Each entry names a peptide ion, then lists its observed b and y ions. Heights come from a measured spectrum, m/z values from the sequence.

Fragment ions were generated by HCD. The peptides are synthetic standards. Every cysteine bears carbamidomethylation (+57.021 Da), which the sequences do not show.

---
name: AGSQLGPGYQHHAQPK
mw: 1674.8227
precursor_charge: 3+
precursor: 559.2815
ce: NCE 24
msms:
- [610.302, 100, "y11++"]
- [666.844, 47, "y12++"]
- [581.791, 28, "y10++"]
- [611.315, 11, "b7"]
- [216.098, 8, "b3"]
- [457.241, 8, "b5"]
- [344.156, 6, "b4"]
- [244.166, 5, "y2"]
- [774.389, 5, "y14++"]
- [730.873, 4, "y13++"]
- [802.900, 4, "y15++"]
- [129.066, 3, "b2"]
- [514.262, 2, "b6"]
- [533.265, 2, "y9++"]
- [580.320, 2, "y5"]
- [717.379, 1, "y6"]

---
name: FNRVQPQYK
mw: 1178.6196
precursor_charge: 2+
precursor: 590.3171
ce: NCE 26
msms:
- [645.347, 100, "b5"]
- [535.287, 64, "y4"]
- [870.458, 54, "b7"]
- [310.176, 42, "y2"]
- [517.264, 27, "b8++"]
- [1033.521, 27, "b8"]
- [435.733, 23, "b7++"]
- [147.113, 19, "y1"]
- [418.220, 6, "b3"]
- [762.414, 5, "y6"]
- [323.177, 4, "b5++"]
- [371.703, 4, "b6++"]
- [516.783, 4, "y8++"]
- [663.346, 4, "y5"]
- [742.399, 3, "b6"]
- [262.119, 2, "b2"]
- [438.235, 2, "y3"]
- [918.516, 2, "y7"]

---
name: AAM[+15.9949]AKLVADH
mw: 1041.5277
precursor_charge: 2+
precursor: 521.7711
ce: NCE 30
msms:
- [156.077, 100, "y1"]
- [450.734, 49, "y8++"]
- [887.466, 39, "b9"]
- [753.425, 28, "y7"]
- [290.117, 27, "b3"]
- [271.104, 22, "y2"]
- [342.141, 22, "y3"]
- [554.293, 20, "y5"]
- [682.388, 20, "y6"]
- [486.253, 19, "y9++"]
- [143.081, 18, "b2"]
- [441.209, 17, "y4"]
- [701.401, 16, "b7"]
- [361.154, 12, "b4"]

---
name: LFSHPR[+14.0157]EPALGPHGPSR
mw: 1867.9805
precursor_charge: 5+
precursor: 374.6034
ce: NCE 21
msms:
- [462.253, 100, "y13+++"]
- [507.939, 36, "y14+++"]
- [536.950, 34, "y15+++"]
- [416.225, 24, "y4"]
- [410.725, 16, "y8++"]
- [525.280, 13, "b9++"]
- [354.183, 11, "y7++"]
- [359.204, 7, "y3"]
- [494.770, 7, "y10++"]
- [325.672, 5, "y6++"]
- [350.522, 5, "b9+++"]
- [277.146, 4, "y5++"]
- [553.284, 4, "y5"]
- [610.333, 4, "b11++"]
- [208.616, 3, "y4++"]
- [243.129, 3, "b4++"]
- [294.492, 3, "b7+++"]
- [485.261, 3, "b13+++"]
- [692.876, 3, "y13++"]
- [446.243, 2, "y9++"]
- [261.160, 1, "b2"]
- [429.902, 1, "y12+++"]
- [489.761, 1, "b8++"]
- [707.358, 1, "y7"]

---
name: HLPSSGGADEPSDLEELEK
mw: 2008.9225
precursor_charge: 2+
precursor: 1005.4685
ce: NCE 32
msms:
- [251.150, 100, "b2"]
- [1759.787, 59, "y17"]
- [1059.520, 35, "y9"]
- [880.397, 33, "y17++"]
- [1188.563, 14, "y10"]
- [760.409, 13, "y6"]
- [951.417, 13, "b10"]
- [518.282, 8, "y4"]
- [389.239, 7, "y3"]
- [1488.670, 7, "y14"]
- [1575.702, 7, "y15"]
- [147.113, 6, "y1"]
- [822.374, 6, "b9"]
- [936.939, 6, "y18++"]
- [1250.528, 6, "b13"]
- [1303.590, 6, "y11"]
- [276.155, 5, "y2"]
- [1662.734, 5, "y16"]
- [647.325, 4, "y5"]
- [1431.649, 4, "y13"]
- [1621.698, 4, "b16"]
- [875.436, 3, "y7"]
- [962.468, 3, "y8"]
- [1363.612, 3, "b14"]
- [1374.627, 3, "y12"]
- [1492.655, 3, "b15"]
- [625.768, 2, "b13++"]
- [707.347, 2, "b8"]
- [435.235, 1, "b4"]
- [682.310, 1, "b14++"]
- [687.817, 1, "y12++"]
- [746.831, 1, "b15++"]
- [811.352, 1, "b16++"]
- [1734.782, 1, "b17"]
- [1863.824, 1, "b18"]
- [1872.871, 1, "y18"]

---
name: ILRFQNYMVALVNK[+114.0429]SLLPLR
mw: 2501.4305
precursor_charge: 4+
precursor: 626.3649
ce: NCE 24
msms:
- [385.256, 100, "y3"]
- [718.951, 78, "y12++"]
- [669.417, 65, "y11++"]
- [468.259, 62, "b7++"]
- [784.471, 52, "y13++"]
- [533.779, 35, "b8++"]
- [935.510, 31, "b7"]
- [498.340, 26, "y4"]
- [583.313, 26, "b9++"]
- [611.424, 26, "y5"]
- [772.446, 25, "b6"]
- [577.356, 23, "y9++"]
- [759.428, 23, "y18+++"]
- [698.456, 21, "y6"]
- [618.832, 18, "b10++"]
- [1054.637, 17, "y8"]
- [633.898, 16, "y10++"]
- [1066.550, 15, "b8"]
- [527.822, 14, "y8++"]
- [797.123, 14, "y19+++"]
- [386.727, 12, "b6++"]

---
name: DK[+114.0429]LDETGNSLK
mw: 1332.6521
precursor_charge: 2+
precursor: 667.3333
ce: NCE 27
msms:
- [976.495, 100, "y9"]
- [863.411, 68, "y8"]
- [358.172, 31, "b2"]
- [471.256, 26, "b3"]
- [609.820, 24, "y10++"]
- [619.341, 18, "y6"]
- [748.384, 17, "y7"]
- [518.293, 12, "y5"]
- [147.113, 7, "y1"]
- [586.283, 5, "b4"]
- [715.326, 5, "b5"]
- [347.229, 4, "y3"]
- [260.197, 3, "y2"]
- [816.373, 3, "b6"]
- [1187.554, 3, "b10"]
- [461.272, 2, "y4"]
- [987.438, 2, "b8"]
- [1074.470, 2, "b9"]
- [873.395, 1, "b7"]

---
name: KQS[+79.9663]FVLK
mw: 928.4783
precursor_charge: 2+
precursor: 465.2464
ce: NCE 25
msms:
- [147.113, 100, "y1"]
- [783.380, 67, "b6"]
- [260.197, 63, "y2"]
- [670.296, 46, "b5"]
- [673.332, 31, "y5"]
- [506.334, 24, "y4"]
- [801.391, 22, "y6"]
- [257.161, 18, "b2"]
- [359.265, 13, "y3"]
- [392.194, 4, "b6++"]
- [571.228, 3, "b4"]

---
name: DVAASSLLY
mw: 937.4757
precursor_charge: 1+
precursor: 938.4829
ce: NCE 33
msms:
- [286.140, 100, "b3"]
- [357.177, 90, "b4"]
- [215.103, 36, "b2"]
- [444.209, 17, "b5"]
- [295.165, 11, "y2"]
- [531.241, 11, "b6"]
- [644.325, 5, "b7"]
- [182.081, 2, "y1"]

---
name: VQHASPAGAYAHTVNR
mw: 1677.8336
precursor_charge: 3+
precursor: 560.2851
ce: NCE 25
msms:
- [726.361, 100, "y14++"]
- [657.831, 53, "y13++"]
- [622.313, 46, "y12++"]
- [578.797, 36, "y11++"]
- [228.134, 25, "b2"]
- [365.193, 25, "b3"]
- [626.337, 24, "y5"]
- [489.278, 15, "y4"]
- [697.374, 15, "y6"]
- [313.672, 14, "y5++"]
- [819.411, 14, "b9"]
- [436.230, 12, "b4"]
- [527.259, 12, "b11++"]
- [349.191, 7, "y6++"]
- [410.209, 7, "b9++"]
- [430.722, 7, "y7++"]
- [491.741, 7, "b10++"]
- [523.262, 7, "b5"]
- [595.789, 7, "b12++"]
- [1053.511, 7, "b11"]
- [1156.586, 7, "y11"]
- [388.230, 5, "y3"]
- [860.437, 5, "y7"]
- [982.474, 5, "b10"]
- [175.119, 3, "y1"]
- [494.752, 3, "y9++"]
- [530.270, 3, "y10++"]
- [646.313, 3, "b13++"]
- [988.496, 3, "y9"]
- [1243.618, 3, "y12"]
- [691.352, 2, "b7"]
- [748.374, 2, "b8"]

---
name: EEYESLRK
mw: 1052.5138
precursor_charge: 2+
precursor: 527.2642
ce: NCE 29
msms:
- [795.436, 100, "y6"]
- [503.330, 78, "y4"]
- [632.373, 73, "y5"]
- [398.222, 52, "y6++"]
- [259.092, 36, "b2"]
- [147.113, 19, "y1"]
- [462.743, 13, "y7++"]
- [907.416, 8, "b7"]
- [303.214, 7, "y2"]

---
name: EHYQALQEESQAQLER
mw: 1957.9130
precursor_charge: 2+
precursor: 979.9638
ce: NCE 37
msms:
- [267.109, 100, "b2"]
- [430.172, 56, "b3"]
- [1401.697, 36, "y12"]
- [1330.660, 32, "y11"]
- [1217.576, 29, "y10"]
- [1089.517, 25, "y9"]
- [175.119, 24, "y1"]
- [831.432, 23, "y7"]
- [1692.819, 22, "y14"]
- [960.474, 20, "y8"]
- [1529.755, 19, "y13"]
- [558.231, 13, "b4"]
- [629.268, 13, "b5"]
- [616.341, 8, "y5"]
- [417.246, 7, "y3"]
- [742.352, 6, "b6"]
- [304.162, 5, "y2"]
- [545.304, 5, "y4"]
- [500.230, 4, "b8++"]
- [744.400, 4, "y6"]
- [870.410, 2, "b7"]
- [915.442, 2, "y15++"]

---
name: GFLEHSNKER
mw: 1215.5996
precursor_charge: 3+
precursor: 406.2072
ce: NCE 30
msms:
- [385.699, 100, "y6++"]
- [506.762, 79, "y8++"]
- [633.331, 65, "y5"]
- [770.390, 32, "y6"]
- [450.220, 25, "y7++"]
- [175.119, 16, "y1"]
- [205.097, 16, "b2"]
- [546.299, 12, "y4"]
- [304.162, 7, "y2"]
- [899.433, 7, "y7"]
- [580.296, 4, "y9++"]